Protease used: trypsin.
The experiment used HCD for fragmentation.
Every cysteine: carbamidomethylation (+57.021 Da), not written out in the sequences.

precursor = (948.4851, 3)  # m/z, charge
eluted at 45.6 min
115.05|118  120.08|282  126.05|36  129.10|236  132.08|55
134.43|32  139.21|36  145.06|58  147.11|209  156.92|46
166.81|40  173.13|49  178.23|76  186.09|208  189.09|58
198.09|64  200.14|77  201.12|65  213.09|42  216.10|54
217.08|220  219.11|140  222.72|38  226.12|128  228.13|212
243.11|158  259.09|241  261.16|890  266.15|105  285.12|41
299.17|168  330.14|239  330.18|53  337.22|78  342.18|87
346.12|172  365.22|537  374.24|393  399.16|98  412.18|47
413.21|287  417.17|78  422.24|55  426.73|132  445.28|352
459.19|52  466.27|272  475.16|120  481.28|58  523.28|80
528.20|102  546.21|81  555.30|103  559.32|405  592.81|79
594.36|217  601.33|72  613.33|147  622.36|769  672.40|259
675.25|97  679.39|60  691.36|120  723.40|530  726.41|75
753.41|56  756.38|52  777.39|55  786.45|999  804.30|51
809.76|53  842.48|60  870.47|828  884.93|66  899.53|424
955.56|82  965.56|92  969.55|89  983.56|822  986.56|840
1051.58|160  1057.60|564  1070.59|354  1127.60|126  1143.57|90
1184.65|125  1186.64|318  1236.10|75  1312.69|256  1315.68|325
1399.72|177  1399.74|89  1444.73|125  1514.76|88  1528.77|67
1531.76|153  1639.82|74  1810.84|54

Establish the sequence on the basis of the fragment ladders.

The precursor at m/z 948.4851, charge 3+, has a neutral mass of 2842.433 Da.

y ions: C-terminus first, starting mass water plus a proton (19.018):
y1 147.11: +128.09 = K
y2 261.16: +114.05 = N
y3 374.24: +113.08 = L/I
y4 445.28: +71.04 = A
y5 559.32: +114.04 = N
y6 672.40: +113.08 = L/I
y7 786.45: +114.05 = N
y8 899.53: +113.08 = L/I
y9 986.56: +87.03 = S
y10 1057.60: +71.04 = A
y11 1186.64: +129.04 = E
y12 1315.68: +129.04 = E
y13 1444.73: +129.05 = E
y14 1531.76: +87.03 = S
Delta (MH+ - last y): 1311.68 = a gap that this step does not resolve

b series from the N-terminal end, starting value H+ (1.007):
b ion 266.15: +265.14 = a gap that may be H + K (this step gives no order)
b ion 365.22: +99.07 = V
b ion 466.27: +101.05 = T
b ion 523.28: +57.01 = G
b ion 622.36: +99.08 = V
b ion 723.40: +101.04 = T
b ion 870.47: +147.07 = F
b ion 983.56: +113.09 = L/I
b ion 1070.59: +87.03 = S
b ion 1127.60: +57.01 = G
b ion 1312.69: +185.09 = a gap that may be A + N, or G + Q (this step gives no order)
b ion 1399.72: +87.03 = S
b ion 1528.77: +129.05 = E

That gives [265.14 Da]VTGVTFLSG[185.09 Da]SEEEASLNLNALNK; these steps do not settle the rest. Each L may be isoleucine.

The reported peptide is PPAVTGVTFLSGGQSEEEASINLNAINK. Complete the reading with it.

265.14: PPA, 265.143 by calculation
185.09: GQ, 185.080 by calculation
Its calculated mass is 2842.435 Da, and the precursor gives 2842.433.

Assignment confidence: 99%
Fragment ions: 115.05 internal-GG, 120.08 immonium F, 129.10 y1-H2O, 145.06 internal-SG, 147.11 y1, 173.13 internal-VT-CO, 186.09 internal-GQ, 189.09 internal-SE-CO, 198.09 internal-QS-H2O, 200.14 internal-IN-CO, 201.12 internal-VT, 216.10 internal-QS, 217.08 internal-SE, 228.13 internal-IN, 243.11 internal-GGQ, 259.09 internal-EE, 261.16 y2, 266.15 b3, 299.17 internal-LNA, 330.14 internal-SGGQ, 337.22 a4, 342.18 internal-NLN, 346.12 internal-SEE, 365.22 b4, 374.24 y3, 413.21 internal-NLNA, 445.28 y4, 466.27 b5, 523.28 b6, 559.32 y5, 594.36 a7, 622.36 b7, 672.40 y6, 723.40 b8, 786.45 y7, 842.48 a9, 870.47 b9, 899.53 y8, 955.56 a10, 983.56 b10, 986.56 y9, 1057.60 y10, 1070.59 b11, 1127.60 b12, 1186.64 y11, 1312.69 b14, 1315.68 y12, 1399.72 b15, 1444.73 y13, 1528.77 b16, 1531.76 y14